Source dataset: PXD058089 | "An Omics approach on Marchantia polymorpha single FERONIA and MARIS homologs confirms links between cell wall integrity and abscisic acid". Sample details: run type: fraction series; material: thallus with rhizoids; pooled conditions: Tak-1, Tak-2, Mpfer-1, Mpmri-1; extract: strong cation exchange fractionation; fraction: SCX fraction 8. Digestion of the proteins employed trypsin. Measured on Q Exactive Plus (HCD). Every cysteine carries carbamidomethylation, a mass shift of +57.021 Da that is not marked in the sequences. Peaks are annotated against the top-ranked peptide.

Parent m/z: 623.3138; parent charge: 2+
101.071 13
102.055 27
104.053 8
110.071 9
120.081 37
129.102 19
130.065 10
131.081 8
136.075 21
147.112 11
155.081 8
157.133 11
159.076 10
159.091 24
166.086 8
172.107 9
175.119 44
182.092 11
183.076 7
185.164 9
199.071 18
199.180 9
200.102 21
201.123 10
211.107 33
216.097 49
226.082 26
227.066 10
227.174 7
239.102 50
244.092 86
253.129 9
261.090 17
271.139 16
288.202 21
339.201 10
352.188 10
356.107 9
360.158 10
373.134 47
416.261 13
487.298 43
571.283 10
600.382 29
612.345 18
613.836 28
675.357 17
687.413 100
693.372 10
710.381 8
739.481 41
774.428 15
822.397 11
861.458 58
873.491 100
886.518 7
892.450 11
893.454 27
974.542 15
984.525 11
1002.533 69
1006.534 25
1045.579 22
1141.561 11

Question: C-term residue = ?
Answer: R, that is, arginine.

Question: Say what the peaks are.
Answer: {"175.119": "y1 +R", "288.202": "y2 +L", "416.261": "y3 +Q", "487.298": "y4 +A", "600.382": "y5 +L", "687.413": "y6 +S", "873.491": "y7 +W", "1002.533": "y8 +E", "244.092": "b2 +NE", "373.134": "b3 +E", "984.525": "y8-H2O", "226.082": "b2-H2O", "227.066": "b2-NH3", "356.107": "b3-NH3", "216.097": "a2", "172.107": "AQ-CO internal", "200.102": "AQ internal", "201.123": "SL internal", "101.071": "imm Q", "102.055": "imm E", "159.091": "imm W"}

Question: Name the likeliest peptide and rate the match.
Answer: NEEWSLAQLR, 0.99

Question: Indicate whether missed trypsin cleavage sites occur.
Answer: No.

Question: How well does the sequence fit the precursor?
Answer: By calculation the m/z is 623.3148, which means an error of -1.5 ppm.

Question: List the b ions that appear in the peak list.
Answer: b2 and b3.

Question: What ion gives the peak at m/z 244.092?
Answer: m/z 244.092 corresponds to b2, i.e. the first 2 residues (NE), charge 1+.